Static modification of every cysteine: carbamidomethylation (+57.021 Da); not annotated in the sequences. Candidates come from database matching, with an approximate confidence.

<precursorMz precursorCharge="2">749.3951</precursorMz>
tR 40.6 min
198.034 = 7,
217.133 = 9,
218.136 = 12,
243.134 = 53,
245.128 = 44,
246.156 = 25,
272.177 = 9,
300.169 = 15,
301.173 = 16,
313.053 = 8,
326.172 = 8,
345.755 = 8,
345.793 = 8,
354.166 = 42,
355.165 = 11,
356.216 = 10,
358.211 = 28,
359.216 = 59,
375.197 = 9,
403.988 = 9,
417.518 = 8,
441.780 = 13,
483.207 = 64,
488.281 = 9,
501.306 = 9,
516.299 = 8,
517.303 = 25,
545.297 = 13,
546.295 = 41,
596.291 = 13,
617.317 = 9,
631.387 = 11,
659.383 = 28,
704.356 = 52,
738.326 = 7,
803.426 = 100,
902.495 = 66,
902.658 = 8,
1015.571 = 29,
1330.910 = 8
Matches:
- [-17.0265]-QELELVVSELEAR 99%
Elemental formula: C65H108N16O24
Precursor mass error: +2.3 ppm
Intensity explained: 54%
Bond coverage: 9 of 12
Order taken from the database: Q1-L3, A12-R13
Annotation: 243.13 (internal EL) | 246.16 (y2) | 326.17 (a3) | 354.17 (b3) | 356.22 (internal LEL) | 375.20 (y3) | 483.21 (b4) | 488.28 (y4) | 596.29 (b5) | 617.32 (y5) | 704.36 (y6) | 803.43 (y7) | 902.50 (y8) | 1015.57 (y9)

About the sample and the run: The biological material was derived from Homo sapiens. Recorded for this sample: run type: fraction series; strain: Hep3B; material: cells; health: hepatocellular carcinoma; method: Q Exactive, data-dependent LC-MS/MS; fraction: fraction 23. Precursors were fragmented using HCD.